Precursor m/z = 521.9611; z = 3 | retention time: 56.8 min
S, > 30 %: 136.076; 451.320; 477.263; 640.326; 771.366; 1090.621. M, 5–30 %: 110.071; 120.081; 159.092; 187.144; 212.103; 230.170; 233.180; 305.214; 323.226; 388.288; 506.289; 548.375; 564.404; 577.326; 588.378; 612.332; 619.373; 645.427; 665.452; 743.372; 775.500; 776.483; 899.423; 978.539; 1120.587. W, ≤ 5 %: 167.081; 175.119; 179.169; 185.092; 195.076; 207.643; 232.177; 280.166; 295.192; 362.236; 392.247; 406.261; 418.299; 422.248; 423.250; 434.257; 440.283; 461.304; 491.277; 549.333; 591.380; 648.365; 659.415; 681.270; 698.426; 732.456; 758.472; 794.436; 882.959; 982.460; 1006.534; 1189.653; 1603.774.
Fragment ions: y1 (451.320) | y2 (564.404) | y3 (665.452) | b1 (362.236) | b2 (477.263) | b3 (640.326) | b4 (771.366) | b5 (899.423) | y4-H2O (775.500) | y4-NH3 (776.483) | b6-H2O (982.460) | a3 (612.332) | a4 (743.372) | imm. Y (136.076) | whole tag (305.214)
Best match: (tmtpro)-GDYMQTLK(tmtpro)
Match confidence: near certain, 99%
Also possible: none close
Chemical formula: C57[13C]14H116N12[15N]4O20S | Monoisotopic mass: 1562.8624 Da | Mass error: -0.6 ppm | Explained intensity: 60% | Bond coverage: 7 of 7 | Precursor neutral mass: 1562.861 Da | Residues whose order the peaks leave open: none

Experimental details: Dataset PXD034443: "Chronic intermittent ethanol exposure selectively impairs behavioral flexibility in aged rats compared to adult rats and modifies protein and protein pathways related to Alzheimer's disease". Source organism: Rattus norvegicus. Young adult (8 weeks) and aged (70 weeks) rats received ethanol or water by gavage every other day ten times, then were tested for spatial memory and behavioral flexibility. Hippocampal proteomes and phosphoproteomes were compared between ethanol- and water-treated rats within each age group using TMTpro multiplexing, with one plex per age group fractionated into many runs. Enzymatic digestion was performed using trypsin. Note that the instrument was Q Exactive HF.